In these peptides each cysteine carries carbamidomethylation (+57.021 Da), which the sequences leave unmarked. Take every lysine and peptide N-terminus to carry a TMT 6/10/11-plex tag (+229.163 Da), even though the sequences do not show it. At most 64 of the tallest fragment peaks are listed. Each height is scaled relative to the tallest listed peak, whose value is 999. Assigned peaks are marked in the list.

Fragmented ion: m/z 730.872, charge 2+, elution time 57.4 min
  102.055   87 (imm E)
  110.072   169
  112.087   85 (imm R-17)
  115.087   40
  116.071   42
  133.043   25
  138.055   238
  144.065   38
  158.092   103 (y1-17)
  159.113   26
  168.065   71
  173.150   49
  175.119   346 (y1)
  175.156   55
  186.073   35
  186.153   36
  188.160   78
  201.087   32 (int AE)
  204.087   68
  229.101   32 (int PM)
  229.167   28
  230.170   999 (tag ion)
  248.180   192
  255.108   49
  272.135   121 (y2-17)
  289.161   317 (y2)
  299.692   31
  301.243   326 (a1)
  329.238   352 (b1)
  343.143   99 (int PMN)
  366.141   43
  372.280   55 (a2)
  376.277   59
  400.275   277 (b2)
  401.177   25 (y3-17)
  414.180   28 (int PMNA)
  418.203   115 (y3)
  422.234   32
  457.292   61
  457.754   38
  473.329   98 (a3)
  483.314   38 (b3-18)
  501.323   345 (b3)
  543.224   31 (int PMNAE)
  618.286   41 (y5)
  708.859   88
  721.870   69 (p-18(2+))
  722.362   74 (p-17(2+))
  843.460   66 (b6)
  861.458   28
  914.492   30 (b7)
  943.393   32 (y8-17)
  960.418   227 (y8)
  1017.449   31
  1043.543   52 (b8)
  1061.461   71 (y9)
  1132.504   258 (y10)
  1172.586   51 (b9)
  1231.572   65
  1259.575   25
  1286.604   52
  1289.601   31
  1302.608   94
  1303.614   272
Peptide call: VATPMNAEENR [near certain]
Mods: only the fixed ones | Chemical formula: C57[13C]4H102N17[15N]O21S | Calculated monoisotopic mass: 1459.7292 Da | Bond coverage: 8 of 10 | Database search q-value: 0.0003 | From protein: Mannose-binding protein C (MBL, O02659) | Location: 163-173 | Taxon: Bos taurus | Precursor neutral mass: 1459.729 Da | Order not shown by the fragments: P4-N6

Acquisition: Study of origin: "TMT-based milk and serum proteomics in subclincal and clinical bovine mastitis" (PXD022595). Taxonomy: Bos taurus. BCA protein assay; 35 µg protein reduced (DTT), alkylated (IAA), acetone-precipitated, trypsin-digested; TMT sixplex labelling with pooled internal standard; DDA LC-MS/MS on Q Exactive. Proteolysis was carried out with trypsin. Data acquired on Q Exactive.